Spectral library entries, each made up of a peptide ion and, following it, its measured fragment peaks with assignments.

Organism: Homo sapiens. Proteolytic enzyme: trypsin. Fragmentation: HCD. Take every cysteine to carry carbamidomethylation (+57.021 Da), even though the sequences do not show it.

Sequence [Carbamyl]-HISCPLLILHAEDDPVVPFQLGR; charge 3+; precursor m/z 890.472
peak(110.071, 58.6) Imm-H | peak(120.081, 32.2) Imm-F | peak(129.102, 14.7) | peak(136.075, 14.3) | peak(147.113, 9.8) |
peak(153.077, 26.4) a1 | peak(175.119, 17.3) y1 | peak(181.072, 62.0) b1 | peak(223.155, 19.7) | peak(224.103, 7.3) |
peak(246.156, 48.9) | peak(248.160, 11.0) | peak(251.150, 29.0) | peak(262.151, 14.4) | peak(287.117, 7.1) |
peak(294.156, 28.7) b2 | peak(309.191, 8.1) | peak(315.112, 69.2) | peak(337.186, 24.2) | peak(343.161, 6.5) |
peak(361.245, 6.8) | peak(364.161, 11.0) | peak(365.219, 8.7) | peak(381.189, 9.5) b3 | peak(383.264, 9.5) |
peak(389.145, 9.8) | peak(400.201, 15.9) | peak(428.195, 33.1) | peak(523.209, 7.4) b4-18 | peak(524.191, 9.1) |
peak(562.237, 14.3) | peak(563.302, 6.4) | peak(568.200, 8.1) | peak(603.249, 8.6) | peak(617.255, 11.4) |
peak(717.404, 71.2) y6 | peak(816.473, 14.4) y7 | peak(834.445, 20.5) | peak(847.414, 6.6) | peak(847.504, 95.2) |
peak(873.482, 100.0) | peak(876.498, 6.5) | peak(877.500, 8.0) | peak(933.517, 20.5) | peak(991.440, 7.3) |
peak(991.514, 11.4) | peak(992.521, 12.0) | peak(1012.593, 75.8) y9 | peak(1046.597, 28.4) | peak(1073.578, 8.5) |
peak(1087.637, 6.7) | peak(1117.575, 6.8) | peak(1127.617, 12.5) y10 | peak(1154.581, 9.3) b20-17^2 | peak(1155.592, 10.8) |
peak(1177.565, 12.8) | peak(1189.118, 6.6) | peak(1242.649, 9.9) y11 | peak(1260.692, 9.1) | peak(1350.701, 15.6) |
peak(1351.705, 66.7) | peak(1364.644, 6.5) | peak(1371.678, 9.4) y12 | peak(1442.729, 11.3) y13
Chance of being right: 99%

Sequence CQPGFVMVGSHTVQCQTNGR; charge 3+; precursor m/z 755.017
peak(181.061, 10.1) | peak(198.087, 12.2) | peak(225.662, 1.5) | peak(254.361, 1.6) | peak(271.086, 3.7) b2-18 |
peak(272.069, 9.2) b2-17 | peak(289.096, 35.8) b2 | peak(302.149, 10.9) internal PGF | peak(308.173, 2.1) | peak(373.223, 7.3) |
peak(401.217, 7.9) internal PGFV | peak(532.257, 9.5) y9^2 | peak(538.495, 3.5) | peak(631.331, 3.9) internal PGFVMV | peak(659.317, 3.2) |
peak(722.334, 3.5) y13^2 | peak(727.413, 12.3) | peak(735.321, 3.7) y6 | peak(743.662, 2.8) | peak(745.829, 2.4) |
peak(749.338, 7.8) precursor-17^3 | peak(779.359, 2.7) y14-17^2 | peak(787.858, 10.8) y14^2 | peak(837.395, 7.3) y15^2 | peak(837.897, 11.1) y15^2+i |
peak(863.382, 13.0) y7 | peak(939.444, 9.3) y17^2 | peak(962.447, 4.2) y8 | peak(978.973, 3.1) y18-18^2 | peak(979.455, 14.0) y18-17^2 |
peak(987.967, 100.0) y18^2 | peak(1043.466, 2.7) y19-17^2 | peak(1063.488, 10.4) b10 | peak(1200.557, 3.8) y10 | peak(1344.603, 24.2) y12 |
peak(1443.678, 7.9) y13 | peak(1574.714, 6.7) y14 | peak(1575.743, 3.9) | peak(1719.150, 2.6) | peak(1809.153, 2.5)
Chance of being right: 99%